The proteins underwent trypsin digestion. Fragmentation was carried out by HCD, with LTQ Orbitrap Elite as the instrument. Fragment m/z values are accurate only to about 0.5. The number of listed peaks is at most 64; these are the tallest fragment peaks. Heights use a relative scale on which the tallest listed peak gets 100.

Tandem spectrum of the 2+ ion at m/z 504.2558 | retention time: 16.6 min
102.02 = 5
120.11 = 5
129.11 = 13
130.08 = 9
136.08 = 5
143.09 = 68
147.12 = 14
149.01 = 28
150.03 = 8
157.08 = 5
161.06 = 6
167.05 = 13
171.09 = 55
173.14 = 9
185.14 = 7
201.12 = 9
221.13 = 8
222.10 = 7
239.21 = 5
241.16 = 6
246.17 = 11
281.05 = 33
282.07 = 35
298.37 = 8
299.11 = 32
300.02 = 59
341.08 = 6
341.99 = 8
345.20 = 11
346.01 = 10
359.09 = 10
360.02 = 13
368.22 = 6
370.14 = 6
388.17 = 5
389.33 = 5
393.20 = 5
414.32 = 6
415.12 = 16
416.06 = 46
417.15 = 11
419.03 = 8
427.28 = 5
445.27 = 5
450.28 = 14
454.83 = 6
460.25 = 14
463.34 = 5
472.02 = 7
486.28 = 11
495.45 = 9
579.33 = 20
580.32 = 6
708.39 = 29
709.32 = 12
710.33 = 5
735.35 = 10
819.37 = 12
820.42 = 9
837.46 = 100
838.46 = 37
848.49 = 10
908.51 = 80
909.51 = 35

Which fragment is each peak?
147.12 (y1 +K), 246.17 (y2 +V), 393.20 (y3 +F), 450.28 (y4 +G), 579.33 (y5 +E), 708.39 (y6 +E), 837.46 (y7 +E), 908.51 (y8 +A), 454.83 (y8²⁺), 171.09 (b2 +VA), 300.02 (b3 +E), 129.11 (y1-H2O), 819.37 (y7-H2O), 282.07 (b3-H2O), 143.09 (a2), 495.45 (precursor-H2O²⁺), 120.11 (immonium F), 580.32 (y5 M+1), 709.32 (y6 M+1), 838.46 (y7 M+1), 909.51 (y8 M+1)

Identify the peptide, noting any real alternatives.
VAEEEGFVK (prob. 99%)

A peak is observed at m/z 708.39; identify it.
m/z 708.39 corresponds to y6, i.e. the last 6 residues (EEGFVK), charge 1+.

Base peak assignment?
The ion at m/z 837.46 is y7, corresponding to the last 7 residues (EEEGFVK), charge 1+.

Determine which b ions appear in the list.
b2 and b3.

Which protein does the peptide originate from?
DUF370 domain-containing protein (Ccel_0005, B8I3R6, Ruminiclostridium cellulolyticum), residues 37 to 45.